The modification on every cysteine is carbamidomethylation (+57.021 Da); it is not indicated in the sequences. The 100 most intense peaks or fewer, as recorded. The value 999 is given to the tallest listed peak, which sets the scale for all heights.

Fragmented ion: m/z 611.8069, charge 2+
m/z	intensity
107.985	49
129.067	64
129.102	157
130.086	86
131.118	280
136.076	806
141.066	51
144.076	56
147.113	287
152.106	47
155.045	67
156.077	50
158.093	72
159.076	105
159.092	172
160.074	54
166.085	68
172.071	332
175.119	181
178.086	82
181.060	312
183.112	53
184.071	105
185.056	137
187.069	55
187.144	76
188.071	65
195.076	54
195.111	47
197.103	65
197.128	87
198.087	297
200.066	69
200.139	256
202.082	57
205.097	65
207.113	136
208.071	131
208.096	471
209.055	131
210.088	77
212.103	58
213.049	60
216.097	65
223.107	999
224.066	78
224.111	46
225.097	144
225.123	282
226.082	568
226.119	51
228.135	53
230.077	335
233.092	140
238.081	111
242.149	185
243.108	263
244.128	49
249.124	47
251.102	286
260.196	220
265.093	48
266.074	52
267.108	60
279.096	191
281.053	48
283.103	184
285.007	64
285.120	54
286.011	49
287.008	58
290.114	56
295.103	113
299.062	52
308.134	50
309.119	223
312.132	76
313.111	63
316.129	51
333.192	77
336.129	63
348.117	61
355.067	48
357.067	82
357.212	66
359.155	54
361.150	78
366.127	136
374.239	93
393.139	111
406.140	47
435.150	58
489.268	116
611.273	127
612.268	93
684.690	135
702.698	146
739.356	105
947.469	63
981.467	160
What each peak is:
147.113 y1 +K
260.196 y2 +I
374.239 y3 +N
489.268 y4 +D
739.356 y6 +SY
981.467 y9 +NGA
242.149 b2 +LQ
129.102 y1-H2O
130.086 y1-NH3
357.212 y3-NH3
225.123 b2-NH3
136.076 immonium Y
Peptide: LQNGASYDNIK (prob. 0.99)
Formula: C52H83N15O19 | Precursor error: +0.2 ppm | Bonds covered: 6 of 10 | Taxon: Mytilus galloprovincialis | Neutral mass: 1221.599 Da | Residues whose order the peaks leave open: L1-Q2, N3-A5, S6-Y7

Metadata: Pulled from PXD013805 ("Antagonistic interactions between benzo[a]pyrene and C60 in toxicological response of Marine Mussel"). Sampled organism(s): Mytilus galloprovincialis. Conditions of this sample: material: digestive gland. Digestion was done with trypsin. The instrument in this experiment was LTQ Orbitrap Velos.